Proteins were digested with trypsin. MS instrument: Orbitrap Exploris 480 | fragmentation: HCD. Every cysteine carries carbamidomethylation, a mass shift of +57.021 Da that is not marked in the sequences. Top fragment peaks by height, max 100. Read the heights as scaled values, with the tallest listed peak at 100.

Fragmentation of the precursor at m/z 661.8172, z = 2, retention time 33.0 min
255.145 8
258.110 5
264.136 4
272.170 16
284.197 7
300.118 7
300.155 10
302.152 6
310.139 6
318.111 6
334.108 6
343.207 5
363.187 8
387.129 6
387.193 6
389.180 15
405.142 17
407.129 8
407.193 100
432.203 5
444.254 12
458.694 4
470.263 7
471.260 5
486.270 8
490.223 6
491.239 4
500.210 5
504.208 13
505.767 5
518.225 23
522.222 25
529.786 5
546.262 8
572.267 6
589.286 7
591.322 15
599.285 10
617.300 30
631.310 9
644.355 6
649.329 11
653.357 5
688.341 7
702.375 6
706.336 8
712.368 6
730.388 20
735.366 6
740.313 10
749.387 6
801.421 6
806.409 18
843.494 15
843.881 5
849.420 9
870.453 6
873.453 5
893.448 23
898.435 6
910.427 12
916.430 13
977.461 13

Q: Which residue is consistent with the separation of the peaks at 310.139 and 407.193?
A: The gap equals 97.054 and corresponds to proline (P), which has a residue mass of 97.053.

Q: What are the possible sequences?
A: VLSDMAIADPSGF, probability 99%

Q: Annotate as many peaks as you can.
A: 300.155 (internal IAD), 310.139 (y3), 318.111 (internal DMA), 334.108 (internal SDM), 389.180 (y4-H2O), 407.193 (y4), 504.208 (y5-H2O), 522.222 (y5), 546.262 (b5), 599.285 (b6-H2O), 617.300 (b6), 688.341 (y7-H2O), 706.336 (y7), 712.368 (b7-H2O), 730.388 (b7), 801.421 (b8), 898.435 (b9-H2O), 916.430 (b9)